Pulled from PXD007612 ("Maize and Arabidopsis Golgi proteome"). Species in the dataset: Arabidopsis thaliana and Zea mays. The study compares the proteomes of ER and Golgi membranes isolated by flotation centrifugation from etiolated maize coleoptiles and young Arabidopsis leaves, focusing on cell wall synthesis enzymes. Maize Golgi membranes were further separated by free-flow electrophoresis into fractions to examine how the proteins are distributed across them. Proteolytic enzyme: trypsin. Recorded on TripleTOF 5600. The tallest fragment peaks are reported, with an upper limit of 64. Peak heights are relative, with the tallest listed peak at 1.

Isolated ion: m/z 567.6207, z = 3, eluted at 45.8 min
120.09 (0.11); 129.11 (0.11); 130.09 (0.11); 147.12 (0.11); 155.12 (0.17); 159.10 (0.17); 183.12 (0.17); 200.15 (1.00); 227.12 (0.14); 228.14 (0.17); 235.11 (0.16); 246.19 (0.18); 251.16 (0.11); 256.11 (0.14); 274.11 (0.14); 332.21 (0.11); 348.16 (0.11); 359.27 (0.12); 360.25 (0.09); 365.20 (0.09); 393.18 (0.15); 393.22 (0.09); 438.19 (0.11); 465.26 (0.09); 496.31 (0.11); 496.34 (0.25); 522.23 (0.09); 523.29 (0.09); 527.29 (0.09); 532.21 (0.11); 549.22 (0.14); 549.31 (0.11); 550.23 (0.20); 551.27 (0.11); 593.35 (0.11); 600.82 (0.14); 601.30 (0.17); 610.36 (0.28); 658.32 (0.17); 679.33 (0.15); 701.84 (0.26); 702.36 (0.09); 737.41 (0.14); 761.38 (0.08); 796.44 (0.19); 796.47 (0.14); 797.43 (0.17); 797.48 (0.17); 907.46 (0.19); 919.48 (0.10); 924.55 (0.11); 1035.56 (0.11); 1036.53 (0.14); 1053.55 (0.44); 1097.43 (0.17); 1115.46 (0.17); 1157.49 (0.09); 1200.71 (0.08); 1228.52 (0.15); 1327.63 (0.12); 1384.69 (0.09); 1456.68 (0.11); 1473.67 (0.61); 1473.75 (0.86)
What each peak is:
y1 147.12
y2 246.19
y3 359.27
y4 496.31
y5 610.36
y6 796.44
y8 1053.55
y8²⁺ 527.29
y9²⁺ 600.82
y10²⁺ 658.32
y11²⁺ 701.84
y12 1473.75
b2 228.14
y1-NH3 130.09
y5-NH3 593.35
y7-NH3 907.46
y8-H2O 1035.56
y8-NH3 1036.53
y11-H2O 1384.69
y12-NH3 1456.68
a2 200.15
internal-NHL 365.20
internal-WNH 438.19
internal-WNHL 551.27
Rank 1: NIASDFEQWNHLVK [0.99]
Matched intensity: 48%
Backbone bonds with an ion: 11 of 13
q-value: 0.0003
Order taken from the database: N1-I2, E7-Q8